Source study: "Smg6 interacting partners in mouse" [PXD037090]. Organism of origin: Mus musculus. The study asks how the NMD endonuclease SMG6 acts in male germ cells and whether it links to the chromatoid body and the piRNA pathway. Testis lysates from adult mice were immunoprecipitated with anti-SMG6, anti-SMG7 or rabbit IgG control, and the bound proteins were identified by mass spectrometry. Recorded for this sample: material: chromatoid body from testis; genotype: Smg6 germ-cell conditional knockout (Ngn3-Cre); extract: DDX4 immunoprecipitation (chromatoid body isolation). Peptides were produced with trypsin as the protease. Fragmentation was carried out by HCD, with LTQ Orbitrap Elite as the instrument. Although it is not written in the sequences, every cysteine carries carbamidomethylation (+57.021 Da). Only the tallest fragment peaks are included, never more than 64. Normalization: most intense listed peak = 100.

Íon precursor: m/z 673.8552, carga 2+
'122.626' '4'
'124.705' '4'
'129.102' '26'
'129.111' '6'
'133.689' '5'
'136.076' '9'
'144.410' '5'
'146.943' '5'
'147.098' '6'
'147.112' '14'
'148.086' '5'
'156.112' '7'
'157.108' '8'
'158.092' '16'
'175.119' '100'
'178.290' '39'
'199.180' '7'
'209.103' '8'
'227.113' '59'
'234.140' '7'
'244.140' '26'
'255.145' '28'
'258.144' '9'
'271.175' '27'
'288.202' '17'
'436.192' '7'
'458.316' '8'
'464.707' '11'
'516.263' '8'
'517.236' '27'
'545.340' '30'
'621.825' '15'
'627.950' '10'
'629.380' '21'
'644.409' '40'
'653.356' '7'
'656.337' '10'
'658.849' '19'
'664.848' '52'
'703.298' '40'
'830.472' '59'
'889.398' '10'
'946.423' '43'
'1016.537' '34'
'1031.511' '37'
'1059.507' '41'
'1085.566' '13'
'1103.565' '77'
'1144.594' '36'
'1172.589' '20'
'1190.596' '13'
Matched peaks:
mz,ion
175.119,y1 +R
288.202,y2 +L
545.340,y5 +SGL
644.409,y6 +V
830.472,y8 +GE
1016.537,y10 +GE
1103.565,y11 +S
244.140,b2 +SR
517.236,b5 +SGE
703.298,b7 +GE
889.398,b9 +VS
946.423,b10 +G
1059.507,b11 +L
1172.589,b12 +L
157.108,y1-18
158.092,y1-17
271.175,y2-17
1085.566,y11-18
621.825,y12-17^2
227.113,b2-17
464.707,b10-18^2
1031.511,a11
1144.594,a12
664.848,prec-18^2
258.144,internal SGL
Sequence: SRSGEGEVSGLLR, probability 0.99
Mass error: +0.6 ppm; Share of listed intensity explained: 75%; Bonds covered: 9 of 12; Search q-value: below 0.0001; Protein: Transcription intermediary factor 1-beta (Trim28, Q62318); Protein positions: 471-483; Neutral mass: 1345.696 Da; Order taken from the database: S1-R2, G4-E5, G6-E7